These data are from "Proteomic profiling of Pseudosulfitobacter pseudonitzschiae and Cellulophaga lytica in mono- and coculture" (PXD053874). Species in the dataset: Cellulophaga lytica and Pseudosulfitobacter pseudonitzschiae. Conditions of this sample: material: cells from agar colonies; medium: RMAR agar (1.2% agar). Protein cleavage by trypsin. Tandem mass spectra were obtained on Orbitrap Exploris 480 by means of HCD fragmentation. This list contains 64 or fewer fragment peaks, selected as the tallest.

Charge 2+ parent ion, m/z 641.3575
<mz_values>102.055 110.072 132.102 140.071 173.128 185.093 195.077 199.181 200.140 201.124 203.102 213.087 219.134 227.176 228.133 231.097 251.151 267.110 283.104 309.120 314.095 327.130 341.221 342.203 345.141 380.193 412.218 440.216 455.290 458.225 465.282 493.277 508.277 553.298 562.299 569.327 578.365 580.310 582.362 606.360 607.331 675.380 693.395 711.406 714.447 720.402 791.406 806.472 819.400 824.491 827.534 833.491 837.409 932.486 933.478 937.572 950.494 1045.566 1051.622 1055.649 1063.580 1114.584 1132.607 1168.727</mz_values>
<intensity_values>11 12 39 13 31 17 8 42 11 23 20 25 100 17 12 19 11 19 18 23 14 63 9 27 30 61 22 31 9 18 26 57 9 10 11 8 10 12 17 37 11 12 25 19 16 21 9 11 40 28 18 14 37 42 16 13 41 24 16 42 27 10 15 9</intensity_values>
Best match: ETNLIEHILSI
Confidence: 99%
Modified residues: none
Theoretical neutral mass: 1280.6976 Da
Mass error: +2.2 ppm
Intensity explained: 65%
Protein: Two component regulator three Y domain-containing protein (Celly_2441, F0RHJ2)
Residues: 927-937
Stretches of unproven order: E1-T2
What each peak is: 132.102: y1 +I, 219.134: y2 +S, 582.362: y5 +HIL, 711.406: y6 +E, 824.491: y7 +I, 937.572: y8 +L, 1051.622: y9 +N, 231.097: b2 +ET, 345.141: b3 +N, 458.225: b4 +L, 837.409: b7 +IEH, 950.494: b8 +I, 1063.580: b9 +L, 201.124: y2-H2O, 693.395: y6-H2O, 806.472: y7-H2O, 213.087: b2-H2O, 327.130: b3-H2O, 440.216: b4-H2O, 553.298: b5-H2O, 819.400: b7-H2O, 932.486: b8-H2O, 933.478: b8-NH3, 1045.566: b9-H2O, 1132.607: b10-H2O, 102.055: a1, 203.102: a2, 200.140: int(NL-CO), 228.133: int(NL), 251.151: int(HI), 267.110: int(EH), 341.221: int(NLI), 380.193: int(IEH), 493.277: int(LIEH), 110.072: imm. H
Another precursor seems to contribute: IIDLINLLVQK (2+, m/z 641.41): 227.176: b2, 342.203: b3, 455.290: b4, 714.447: y6, 827.534: y7, 1055.649: y9, 1168.727: y10